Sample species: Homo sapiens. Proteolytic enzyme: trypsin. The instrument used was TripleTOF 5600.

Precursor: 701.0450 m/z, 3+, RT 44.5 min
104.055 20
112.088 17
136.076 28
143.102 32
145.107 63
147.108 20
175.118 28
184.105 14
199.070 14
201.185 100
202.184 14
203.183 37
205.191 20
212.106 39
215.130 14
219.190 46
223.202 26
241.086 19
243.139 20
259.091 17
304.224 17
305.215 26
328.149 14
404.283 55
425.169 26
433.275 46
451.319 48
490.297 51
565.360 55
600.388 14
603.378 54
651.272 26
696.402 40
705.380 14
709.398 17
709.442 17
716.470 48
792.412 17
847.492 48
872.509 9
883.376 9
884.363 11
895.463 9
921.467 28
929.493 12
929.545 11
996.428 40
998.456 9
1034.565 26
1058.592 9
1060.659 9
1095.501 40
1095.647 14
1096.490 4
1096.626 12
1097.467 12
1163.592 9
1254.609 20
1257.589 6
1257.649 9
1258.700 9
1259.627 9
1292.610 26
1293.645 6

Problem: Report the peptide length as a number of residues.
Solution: 13 residues long.

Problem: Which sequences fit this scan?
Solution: [iTRAQ8plex]-QQSGSELEELMNK[iTRAQ8plex] (very likely)

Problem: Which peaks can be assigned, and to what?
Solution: immonium M at 104.055, whole tag at 305.215, b1 at 433.275, y1 at 451.319, y2 at 565.360, y3 at 696.402, b4 at 705.380, b5 at 792.412, b6 at 921.467, b8 at 1163.592, b9 at 1292.610

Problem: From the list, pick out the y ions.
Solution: y1, y2 and y3.

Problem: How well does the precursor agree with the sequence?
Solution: Error +7.1 ppm vs. calculated m/z 701.0400.

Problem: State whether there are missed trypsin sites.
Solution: No, none.